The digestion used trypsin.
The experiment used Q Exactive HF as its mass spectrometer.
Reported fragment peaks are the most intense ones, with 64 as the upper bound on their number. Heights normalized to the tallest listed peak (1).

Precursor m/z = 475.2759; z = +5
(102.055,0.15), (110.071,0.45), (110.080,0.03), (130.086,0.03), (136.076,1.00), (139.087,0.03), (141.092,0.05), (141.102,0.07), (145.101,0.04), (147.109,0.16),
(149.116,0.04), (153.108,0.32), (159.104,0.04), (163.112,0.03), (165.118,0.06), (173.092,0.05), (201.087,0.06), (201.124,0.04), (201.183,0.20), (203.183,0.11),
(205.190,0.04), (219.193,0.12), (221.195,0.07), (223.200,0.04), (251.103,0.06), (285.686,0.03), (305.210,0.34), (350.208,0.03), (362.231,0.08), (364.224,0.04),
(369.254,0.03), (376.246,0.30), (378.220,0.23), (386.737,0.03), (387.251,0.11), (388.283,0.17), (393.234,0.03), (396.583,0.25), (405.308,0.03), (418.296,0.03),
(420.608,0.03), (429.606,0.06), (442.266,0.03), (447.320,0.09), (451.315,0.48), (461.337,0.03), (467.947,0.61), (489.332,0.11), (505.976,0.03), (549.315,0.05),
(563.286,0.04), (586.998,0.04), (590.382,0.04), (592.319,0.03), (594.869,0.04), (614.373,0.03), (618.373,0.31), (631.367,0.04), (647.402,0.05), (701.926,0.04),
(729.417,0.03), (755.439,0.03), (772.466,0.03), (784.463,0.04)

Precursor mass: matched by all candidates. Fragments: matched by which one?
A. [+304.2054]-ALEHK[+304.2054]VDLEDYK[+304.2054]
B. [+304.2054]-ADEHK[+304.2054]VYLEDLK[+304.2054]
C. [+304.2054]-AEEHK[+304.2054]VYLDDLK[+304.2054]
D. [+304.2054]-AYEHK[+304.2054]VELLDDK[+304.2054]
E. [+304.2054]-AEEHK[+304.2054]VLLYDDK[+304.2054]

A - [+304.2054]-ALEHK[+304.2054]VDLEDYK[+304.2054].

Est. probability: 99%
Peak labels: y1 (451.315), y2 (614.373), y3 (729.417), b1 (376.246), b2 (489.332), b3 (618.373), b4 (755.439), b4^2 (378.220), b5^3 (396.583), b6^3 (429.606), b7^3 (467.947), b10^3 (586.998), a2 (461.337), a3 (590.382), int(K[+304.2054]VD) (647.402), int(HK[+304.2054]VD) (784.463), imm E (102.055), imm H (110.071), imm Y (136.076), tag ion (305.210)